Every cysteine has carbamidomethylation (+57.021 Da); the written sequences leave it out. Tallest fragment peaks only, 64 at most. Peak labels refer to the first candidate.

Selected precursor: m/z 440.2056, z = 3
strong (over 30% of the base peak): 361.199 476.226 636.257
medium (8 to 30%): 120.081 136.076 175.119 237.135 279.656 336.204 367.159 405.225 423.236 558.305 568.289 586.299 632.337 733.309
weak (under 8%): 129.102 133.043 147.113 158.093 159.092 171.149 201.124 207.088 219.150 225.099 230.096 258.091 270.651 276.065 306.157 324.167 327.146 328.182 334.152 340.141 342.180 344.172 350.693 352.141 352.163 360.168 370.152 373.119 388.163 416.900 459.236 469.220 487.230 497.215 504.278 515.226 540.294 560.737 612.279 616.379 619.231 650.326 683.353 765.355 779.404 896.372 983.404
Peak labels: 175.119 [y1] | 361.199 [y2] | 476.226 [y3] | 636.257 [y4] | 733.309 [y5] | 367.159 [y5^2] | 896.372 [y6] | 983.404 [y7] | 560.737 [y8^2] | 336.204 [b3] | 423.236 [b4] | 586.299 [b5] | 683.353 [b6] | 342.180 [b6^2] | 158.093 [y1-NH3] | 344.172 [y2-NH3] | 619.231 [y4-NH3] | 405.225 [b4-H2O] | 568.289 [b5-H2O] | 171.149 [a2] | 558.305 [a5] | 207.088 [internal-HS-H2O] | 225.099 [internal-HS] | 230.096 [internal-PC-CO] | 237.135 [internal-VH] | 258.091 [internal-PC] | 276.065 [internal-CD] | 306.157 [internal-VHS-H2O] | 324.167 [internal-VHS] | 370.152 [internal-HSY-H2O] | 373.119 [internal-PCD] | 388.163 [internal-HSY] | 487.230 [internal-VHSY] | 133.043 [immonium C(cam)] | 136.076 [immonium Y] | 159.092 [immonium W]
Shortlist:
  VVHSYPCDWR, probability 99%
PTMs: only the fixed ones
Calculated mass: 1317.5924 Da
Mass error: +1.9 ppm
Share of listed intensity explained: 78%
Bond coverage: 8 of 9
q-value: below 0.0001
Residues whose order the peaks leave open: none

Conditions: The biological material was derived from Cricetulus griseus. Sample details: strain: CHO-K1GS (non-antibody producing); material: cell pellet; medium: CD FortiCHO with 4 mM L-glutamine; treatment: cycloheximide before harvest; dose: 100 µg/ml for 5 min; time: 96 h (exponential phase). Digestion of the proteins employed trypsin. MS/MS on Orbitrap Eclipse, fragmentation by HCD.